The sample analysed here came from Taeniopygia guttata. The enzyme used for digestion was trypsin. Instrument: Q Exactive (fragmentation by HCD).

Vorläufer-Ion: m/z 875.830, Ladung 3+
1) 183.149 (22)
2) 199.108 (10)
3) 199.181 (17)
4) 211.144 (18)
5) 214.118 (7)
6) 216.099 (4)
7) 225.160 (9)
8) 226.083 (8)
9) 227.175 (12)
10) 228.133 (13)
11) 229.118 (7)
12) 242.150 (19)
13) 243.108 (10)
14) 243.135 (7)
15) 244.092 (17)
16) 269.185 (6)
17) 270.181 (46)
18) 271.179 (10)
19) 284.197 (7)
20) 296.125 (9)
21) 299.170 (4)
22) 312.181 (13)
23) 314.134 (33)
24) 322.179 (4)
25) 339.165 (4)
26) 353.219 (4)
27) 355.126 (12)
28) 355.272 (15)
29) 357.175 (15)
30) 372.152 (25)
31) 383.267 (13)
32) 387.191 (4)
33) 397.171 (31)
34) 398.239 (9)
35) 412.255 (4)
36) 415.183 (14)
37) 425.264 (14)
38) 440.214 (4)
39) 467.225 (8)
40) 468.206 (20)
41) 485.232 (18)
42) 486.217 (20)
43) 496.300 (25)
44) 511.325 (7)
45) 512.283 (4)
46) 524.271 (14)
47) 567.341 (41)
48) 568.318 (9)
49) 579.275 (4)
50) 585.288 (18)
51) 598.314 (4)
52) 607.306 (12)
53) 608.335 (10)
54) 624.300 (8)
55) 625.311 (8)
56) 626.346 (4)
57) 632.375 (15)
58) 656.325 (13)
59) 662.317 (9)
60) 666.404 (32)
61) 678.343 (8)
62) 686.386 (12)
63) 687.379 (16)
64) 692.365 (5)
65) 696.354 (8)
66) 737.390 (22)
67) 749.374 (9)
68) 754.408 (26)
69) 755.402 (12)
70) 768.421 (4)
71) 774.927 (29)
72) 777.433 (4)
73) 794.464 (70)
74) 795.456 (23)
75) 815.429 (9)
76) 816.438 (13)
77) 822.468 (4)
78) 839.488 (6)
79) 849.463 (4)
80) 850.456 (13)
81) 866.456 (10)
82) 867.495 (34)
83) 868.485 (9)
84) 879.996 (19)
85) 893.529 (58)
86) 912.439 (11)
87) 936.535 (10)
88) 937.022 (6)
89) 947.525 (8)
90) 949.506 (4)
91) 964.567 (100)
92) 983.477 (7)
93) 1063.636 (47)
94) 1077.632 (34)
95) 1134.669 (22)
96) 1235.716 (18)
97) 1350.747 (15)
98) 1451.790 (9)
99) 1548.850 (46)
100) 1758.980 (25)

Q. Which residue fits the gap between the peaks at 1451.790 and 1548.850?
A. The two peaks differ by 97.060; this matches proline (P), residue mass 97.053.

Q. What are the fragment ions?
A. y2 +HR (312.181), y3 +L (425.264), y4 +A (496.300), y5 +A (567.341), y6 +V (666.404), y7 +Q (794.464), y8 +V (893.529), y9 +A (964.567), y10 +V (1063.636), y11 +A (1134.669), y12 +T (1235.716), y13 +D (1350.747), y14 +T (1451.790), y15 +P (1548.850), y15^2+ (774.927), y17 +PL (1758.980), y17^2+ (879.996), y18^2+ +I (936.535), b3 +VGL (270.181), b4 +I (383.267), b5 +Q (511.325), b7 +NE (754.408), b8 +I (867.495), b10 +PL (1077.632), y7-17 (777.433), y16-18^2+ (822.468), b6-17 (608.335), b7-17 (737.390), b8-17 (850.456), b9-17 (947.525), a4 (355.272), internal IP-28 (183.149), internal PT (199.108), internal LI-28 (199.181), internal IP (211.144), internal NE-28 (216.099), internal NE-18 (226.083), internal LI (227.175), internal VQ (228.133), internal IQ (242.150), internal QN (243.108), internal EI (243.135), internal NE (244.092), internal GLI (284.197), internal PTD-18 (296.125), internal AVQ (299.170), internal PTD (314.134), internal NEI-18 (339.165), internal NEI (357.175), internal QNE (372.152), internal VAVQ (398.239), internal GLIQ (412.255), internal PTDT (415.183), internal IQNE (485.232), internal PTDTA (486.217), internal PLPTD (524.271), internal PTDTAV (585.288)

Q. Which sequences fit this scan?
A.
  VGLIQNEIPLPTDTAVAVQVAALHR [0.99]